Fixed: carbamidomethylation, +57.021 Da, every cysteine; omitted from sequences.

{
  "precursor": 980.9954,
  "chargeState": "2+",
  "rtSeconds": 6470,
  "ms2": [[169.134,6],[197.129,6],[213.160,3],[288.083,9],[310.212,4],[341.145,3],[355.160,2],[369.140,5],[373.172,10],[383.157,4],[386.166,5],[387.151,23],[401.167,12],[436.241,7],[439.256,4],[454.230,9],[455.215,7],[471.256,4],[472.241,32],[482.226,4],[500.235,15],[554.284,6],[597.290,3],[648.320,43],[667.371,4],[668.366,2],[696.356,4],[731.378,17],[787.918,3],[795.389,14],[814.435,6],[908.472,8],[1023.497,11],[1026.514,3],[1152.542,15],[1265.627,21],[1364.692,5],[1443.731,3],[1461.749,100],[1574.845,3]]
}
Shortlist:
  VGN[Deamidated]DIPVLEDLFPDTSTK | 0.95
PTMs: deamidation on N3
Chemical formula: C87H137N19O32
Error: +4.4 ppm
Bond coverage: 10 of 17
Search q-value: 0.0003
Protein match: 5'-3' exoribonuclease 1 (XRN1, P22147)
Protein positions: 1068-1085
Taxon: Saccharomyces cerevisiae
Neutral mass: 1959.976 Da
Annotated peaks: {"1461.749": "y13", "648.320": "y6", "472.241": "a5", "387.151": "b4", "1265.627": "y11", "731.378": "y13++", "500.235": "b5", "1152.542": "y10", "795.389": "y7", "401.167": "int(GN[Deamidated]DI)", "1023.497": "y9", "288.083": "int(GN[Deamidated]D)", "908.472": "y8", "436.241": "y4", "554.284": "int(PVLED)", "197.129": "int(PV)", "169.134": "int(PV-CO)", "1364.692": "y12", "369.140": "b4-H2O", "667.371": "int(PVLEDL)", "439.256": "int(PVLE)", "696.356": "b7", "482.226": "b5-H2O", "310.212": "int(IPV)", "787.918": "y14++", "213.160": "int(VL)", "1574.845": "y14", "1443.731": "y13-H2O", "597.290": "b6", "668.366": "a7"}

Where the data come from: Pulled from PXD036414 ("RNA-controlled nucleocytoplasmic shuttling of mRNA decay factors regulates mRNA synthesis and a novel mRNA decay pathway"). Species of origin: Saccharomyces cerevisiae. Peptides were produced with trypsin as the protease. Fragmentation by HCD; spectra measured on Q Exactive.